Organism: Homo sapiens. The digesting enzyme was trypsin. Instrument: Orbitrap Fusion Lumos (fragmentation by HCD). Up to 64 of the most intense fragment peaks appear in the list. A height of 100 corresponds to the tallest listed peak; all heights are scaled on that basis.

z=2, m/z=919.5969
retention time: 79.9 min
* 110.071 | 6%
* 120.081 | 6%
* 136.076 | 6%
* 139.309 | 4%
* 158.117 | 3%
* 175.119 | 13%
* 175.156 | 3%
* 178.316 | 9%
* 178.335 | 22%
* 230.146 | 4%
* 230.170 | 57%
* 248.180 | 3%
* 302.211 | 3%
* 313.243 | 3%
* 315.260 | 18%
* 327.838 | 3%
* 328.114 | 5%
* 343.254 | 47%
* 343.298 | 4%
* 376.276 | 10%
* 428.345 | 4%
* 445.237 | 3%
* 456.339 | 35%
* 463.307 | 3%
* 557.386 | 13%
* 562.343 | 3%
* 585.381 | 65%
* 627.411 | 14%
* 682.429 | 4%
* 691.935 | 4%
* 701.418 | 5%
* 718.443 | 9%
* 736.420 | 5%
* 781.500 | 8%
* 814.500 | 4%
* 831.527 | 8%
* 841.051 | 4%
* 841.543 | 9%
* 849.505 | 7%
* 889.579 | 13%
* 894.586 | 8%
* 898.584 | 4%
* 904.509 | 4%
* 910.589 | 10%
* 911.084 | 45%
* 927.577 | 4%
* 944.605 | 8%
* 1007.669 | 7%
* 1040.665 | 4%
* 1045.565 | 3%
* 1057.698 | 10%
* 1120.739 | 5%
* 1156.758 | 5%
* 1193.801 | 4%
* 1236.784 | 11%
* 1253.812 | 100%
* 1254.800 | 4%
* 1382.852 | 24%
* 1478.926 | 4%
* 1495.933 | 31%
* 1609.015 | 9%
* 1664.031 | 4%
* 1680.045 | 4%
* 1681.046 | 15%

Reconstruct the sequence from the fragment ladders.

For the precursor at m/z 919.5969 in charge state 2+, the neutral mass is 1837.179 Da.

y ladder, read from the C-terminal end, beginning with water plus a proton (19.018):
y1 175.119: +156.101 = R
y ion 718.443: +543.324 = a gap that fits K(+229.16) + W (order open)
y ion 831.527: +113.084 = L/I
y ion 944.605: +113.078 = L/I
y ion 1057.698: +113.093 = L/I
y ion 1156.758: +99.060 = V
y ion 1253.812: +97.054 = P
y ion 1382.852: +129.040 = E
y ion 1495.933: +113.081 = L/I
Going from the last y ion to the whole peptide (MH+): 342.25 = L/I with the terminal +229.16

b-ion ladder, read starting at the N-terminus, from a single proton (1.007):
b1 343.254: +342.247 = L/I with the terminal +229.16
b2 456.339: +113.085 = L/I
b3 585.381: +129.042 = E
b4 682.429: +97.048 = P
b5 781.500: +99.071 = V
b6 894.586: +113.086 = L/I
b7 1007.669: +113.083 = L/I
b8 1120.739: +113.070 = L/I

Partial sequence: [TMT6plex]-LLEPVLLL(543.324 Da)R. Each L may be isoleucine.

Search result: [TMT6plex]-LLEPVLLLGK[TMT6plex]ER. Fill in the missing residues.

Gap 543.324 -> GK[TMT6plex]E (543.322)
The peptide's calculated mass is 1837.181 Da.

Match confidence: secure
Peak labels:
175.12  y1
230.17  whole tag
315.26  a1
343.25  b1
428.35  a2
456.34  b2
557.39  a3
585.38  b3
627.41  y9++
682.43  b4
691.94  y10++
701.42  y4-NH3
718.44  y4
781.50  b5
814.50  y5-NH3
831.53  y5
894.59  b6
910.59  p-H2O++
911.08  p-NH3++
927.58  y6-NH3
944.61  y6
1007.67  b7
1040.67  y7-NH3
1057.70  y7
1120.74  b8
1156.76  y8
1236.78  y9-NH3
1253.81  y9
1382.85  y10
1478.93  y11-NH3
1495.93  y11